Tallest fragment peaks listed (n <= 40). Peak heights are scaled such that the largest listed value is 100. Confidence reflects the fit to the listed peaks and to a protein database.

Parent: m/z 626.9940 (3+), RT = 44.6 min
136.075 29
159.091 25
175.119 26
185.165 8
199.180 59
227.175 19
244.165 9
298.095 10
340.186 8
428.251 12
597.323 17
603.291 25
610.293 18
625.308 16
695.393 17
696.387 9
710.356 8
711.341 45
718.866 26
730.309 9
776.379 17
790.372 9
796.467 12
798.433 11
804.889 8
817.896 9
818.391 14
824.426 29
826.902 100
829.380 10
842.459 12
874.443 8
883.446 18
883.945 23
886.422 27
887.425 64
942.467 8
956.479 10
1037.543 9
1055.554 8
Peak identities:
ion	m/z
y1	175.12
y5	610.29
y6	711.34
y7	824.43
y9	1037.54
y10++	597.32
y12++	718.87
y13++	776.38
y14++	826.90
y15++	883.45
b2	227.18
b8	956.48
b9	1055.55
y12-NH3++	710.36
y14-H2O++	817.90
y14-NH3++	818.39
y15-H2O++	874.44
a2	199.18
int(NVLT)	428.25
y15++ isotope	883.95
Likeliest peptide: LLTDQDRNVLTSNFSR, confident
Mods: none | Elemental formula: C79H131N25O28 | Calculated monoisotopic mass: 1877.9595 Da | Error: +0.3 ppm | Share of listed intensity explained: 59% | Backbone bonds with an ion: 11 of 15 | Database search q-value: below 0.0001 | Neutral mass: 1877.960 Da | Residues whose order the peaks leave open: Q5-D6, S12-S15

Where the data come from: Organism of origin: Ovis aries. Sample conditions: strain: hair sheep. Cleaved with trypsin. The mass spectrometer was Q Exactive Plus.